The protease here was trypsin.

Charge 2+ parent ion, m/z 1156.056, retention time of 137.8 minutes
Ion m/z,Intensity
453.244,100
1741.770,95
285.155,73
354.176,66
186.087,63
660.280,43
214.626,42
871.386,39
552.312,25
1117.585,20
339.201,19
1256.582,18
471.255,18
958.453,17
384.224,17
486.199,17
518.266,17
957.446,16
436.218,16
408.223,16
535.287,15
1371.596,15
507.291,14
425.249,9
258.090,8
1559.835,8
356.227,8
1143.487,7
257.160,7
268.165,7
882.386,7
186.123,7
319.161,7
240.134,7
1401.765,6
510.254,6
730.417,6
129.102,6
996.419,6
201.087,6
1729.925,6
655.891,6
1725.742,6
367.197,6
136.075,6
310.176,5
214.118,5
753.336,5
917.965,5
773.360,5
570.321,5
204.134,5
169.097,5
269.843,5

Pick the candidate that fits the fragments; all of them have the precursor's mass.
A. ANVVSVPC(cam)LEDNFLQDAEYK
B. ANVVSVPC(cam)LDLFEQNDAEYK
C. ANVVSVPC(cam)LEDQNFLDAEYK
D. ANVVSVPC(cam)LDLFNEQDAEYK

D, namely ANVVSVPC(cam)LDLFNEQDAEYK. b and y ions matched to peaks: 11 for A, 13 for B, 10 for C and 15 for D.

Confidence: fairly confident, 90%
Fragment annotation:
453.244: b5-H2O+
1741.770: y14+
285.155: b3+
186.087: b2+
871.386: y14++
552.312: b6-H2O+
1256.582: y10+
471.255: b5+
384.224: b4+
486.199: PC(cam)LD internal
1371.596: y11+
258.090: PC(cam) internal
356.227: a4+
1143.487: y9+
257.160: a3+
882.386: y7+
186.123: NV-CO internal
510.254: y4+
129.102: y1-H2O+
996.419: y8+
201.087: AE internal
367.197: b4-NH3+
136.075: immonium Y
310.176: y2+
214.118: NV internal
753.336: y6+
570.321: b6+